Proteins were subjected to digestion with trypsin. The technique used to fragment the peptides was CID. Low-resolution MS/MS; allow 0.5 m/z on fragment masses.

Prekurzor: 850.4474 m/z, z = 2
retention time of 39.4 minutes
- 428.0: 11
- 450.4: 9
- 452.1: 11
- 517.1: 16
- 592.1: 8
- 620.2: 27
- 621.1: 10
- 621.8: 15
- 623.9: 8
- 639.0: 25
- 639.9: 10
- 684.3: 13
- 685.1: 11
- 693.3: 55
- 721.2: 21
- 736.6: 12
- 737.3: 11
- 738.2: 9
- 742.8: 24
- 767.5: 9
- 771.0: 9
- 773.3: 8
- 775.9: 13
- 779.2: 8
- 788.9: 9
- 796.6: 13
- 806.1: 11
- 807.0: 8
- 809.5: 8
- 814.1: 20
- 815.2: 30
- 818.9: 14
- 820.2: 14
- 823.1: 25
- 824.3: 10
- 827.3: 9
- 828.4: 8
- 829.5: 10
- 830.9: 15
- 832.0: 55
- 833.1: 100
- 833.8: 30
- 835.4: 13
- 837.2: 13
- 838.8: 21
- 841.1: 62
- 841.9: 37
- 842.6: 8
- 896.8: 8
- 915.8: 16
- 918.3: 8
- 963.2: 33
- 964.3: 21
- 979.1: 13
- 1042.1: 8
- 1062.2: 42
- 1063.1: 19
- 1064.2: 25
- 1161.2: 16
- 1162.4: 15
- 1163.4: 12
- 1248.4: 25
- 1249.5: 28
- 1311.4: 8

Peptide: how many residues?
It contains 16 residues.

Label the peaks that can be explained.
m/z 517.1: y5
m/z 721.2: y7 +GF
m/z 963.2: y9 +NQ
m/z 1062.2: y10 +V
m/z 1161.2: y11 +V
m/z 1248.4: y12 +S
m/z 693.3: y13++ +H
m/z 742.8: y14++ +V
m/z 452.1: b4
m/z 979.1: b9
m/z 592.1: b11++ +GF
m/z 1311.4: b13 +GA
m/z 620.2: b6-H2O
m/z 833.1: b8-H2O
m/z 841.1: prec-H2O++
m/z 964.3: y9 13C
m/z 1063.1: y10 13C
m/z 1162.4: y11 13C

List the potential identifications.
TNVHSVVNQGFGATIR - secure